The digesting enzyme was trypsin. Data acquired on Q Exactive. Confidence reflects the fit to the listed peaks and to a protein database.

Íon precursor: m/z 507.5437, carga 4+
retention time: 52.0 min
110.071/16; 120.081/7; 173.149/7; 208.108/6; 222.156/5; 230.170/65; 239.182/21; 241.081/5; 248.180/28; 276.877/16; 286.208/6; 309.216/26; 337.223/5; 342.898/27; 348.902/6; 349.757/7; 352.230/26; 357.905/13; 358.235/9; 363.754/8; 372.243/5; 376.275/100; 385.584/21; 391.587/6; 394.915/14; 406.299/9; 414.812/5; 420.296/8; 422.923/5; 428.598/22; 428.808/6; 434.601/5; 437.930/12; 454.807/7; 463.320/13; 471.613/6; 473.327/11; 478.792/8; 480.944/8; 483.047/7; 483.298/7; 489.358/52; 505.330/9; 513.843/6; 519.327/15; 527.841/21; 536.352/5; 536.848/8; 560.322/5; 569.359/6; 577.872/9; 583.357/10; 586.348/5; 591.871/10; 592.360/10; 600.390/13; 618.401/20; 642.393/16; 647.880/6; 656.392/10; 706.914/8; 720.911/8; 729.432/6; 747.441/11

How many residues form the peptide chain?
10 residues.

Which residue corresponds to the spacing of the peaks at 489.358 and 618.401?
The gap amounts to 129.043; the matching residue is glutamate (E) at residue mass 129.043.

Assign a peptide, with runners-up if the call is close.
[TMT6plex]-RK[TMT6plex]LS[Phospho]EQEELK[TMT6plex]
P(correct): 0.99

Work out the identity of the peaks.
230.170: tag ion; 286.208: b3 3+; 363.754: b2-NH3 2+; 376.275: y1; 420.296: b3-NH3 2+; 428.808: b3 2+; 463.320: b4-H3PO4 2+; 483.047: prec-H3PO4 4+; 483.298: prec-H3PO4 4+ 13C; 489.358: y2; 527.841: b5-H3PO4 2+; 591.871: b6-H3PO4 2+; 600.390: y3-H2O; 618.401: y3; 656.392: b7-H3PO4 2+; 720.911: b8-H3PO4 2+; 729.432: y4-H2O; 747.441: y4

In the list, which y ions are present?
y1, y2, y3 and y4.

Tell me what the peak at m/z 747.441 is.
Assignment for m/z 747.441: y4, i.e. the last 4 residues (EELK), charge 1+.

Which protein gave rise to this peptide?
Structural maintenance of chromosomes flexible hinge domain-containing protein 1 (SMCHD1, A6NHR9), residues 1694 to 1703.